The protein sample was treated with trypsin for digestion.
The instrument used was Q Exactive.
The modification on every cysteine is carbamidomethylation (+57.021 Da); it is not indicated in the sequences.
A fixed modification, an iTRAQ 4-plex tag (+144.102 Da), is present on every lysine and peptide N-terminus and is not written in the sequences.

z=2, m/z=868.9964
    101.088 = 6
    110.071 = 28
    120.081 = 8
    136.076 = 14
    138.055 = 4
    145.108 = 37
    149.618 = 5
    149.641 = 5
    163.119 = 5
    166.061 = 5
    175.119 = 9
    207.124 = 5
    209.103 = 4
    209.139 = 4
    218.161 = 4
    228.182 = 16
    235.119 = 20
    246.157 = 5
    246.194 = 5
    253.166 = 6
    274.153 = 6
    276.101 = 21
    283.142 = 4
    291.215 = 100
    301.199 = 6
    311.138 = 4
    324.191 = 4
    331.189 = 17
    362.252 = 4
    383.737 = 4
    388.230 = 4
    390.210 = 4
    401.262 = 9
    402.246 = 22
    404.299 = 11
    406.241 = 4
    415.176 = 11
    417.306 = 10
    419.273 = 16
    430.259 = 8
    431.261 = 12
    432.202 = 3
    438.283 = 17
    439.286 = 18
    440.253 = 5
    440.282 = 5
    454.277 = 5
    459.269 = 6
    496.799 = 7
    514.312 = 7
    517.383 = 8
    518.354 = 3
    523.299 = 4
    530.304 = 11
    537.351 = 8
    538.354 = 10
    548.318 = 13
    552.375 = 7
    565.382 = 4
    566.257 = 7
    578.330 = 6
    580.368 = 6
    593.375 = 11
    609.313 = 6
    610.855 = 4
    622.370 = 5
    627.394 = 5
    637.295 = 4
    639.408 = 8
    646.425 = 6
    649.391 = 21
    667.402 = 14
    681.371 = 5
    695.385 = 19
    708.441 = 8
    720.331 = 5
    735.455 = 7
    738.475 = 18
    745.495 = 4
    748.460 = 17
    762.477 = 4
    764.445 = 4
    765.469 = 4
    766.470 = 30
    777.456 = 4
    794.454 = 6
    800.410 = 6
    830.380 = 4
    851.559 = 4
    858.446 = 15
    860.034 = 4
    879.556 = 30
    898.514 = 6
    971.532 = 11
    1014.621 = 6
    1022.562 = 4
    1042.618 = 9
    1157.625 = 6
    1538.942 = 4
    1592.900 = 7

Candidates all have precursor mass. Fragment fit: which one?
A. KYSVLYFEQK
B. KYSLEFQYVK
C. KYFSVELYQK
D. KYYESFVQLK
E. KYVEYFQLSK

Candidate A.

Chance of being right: 99%
Ions assigned:
291.22 → y1
145.11 → tag ion
879.56 → b5
766.47 → b4
402.25 → y2-NH3
649.39 → b3-H2O
695.39 → y4
738.48 → a4
748.46 → b4-H2O
419.27 → y2
858.45 → y5
667.40 → b3
136.08 → imm. Y
548.32 → y3
530.30 → y3-H2O
971.53 → y6
417.31 → b1
401.26 → y2-H2O
1042.62 → b6
120.08 → imm. F
639.41 → a3
552.38 → a2
1014.62 → a6
580.37 → b2
1157.63 → y8
440.28 → b5 2+
851.56 → a5
283.14 → int YF-CO
311.14 → int YF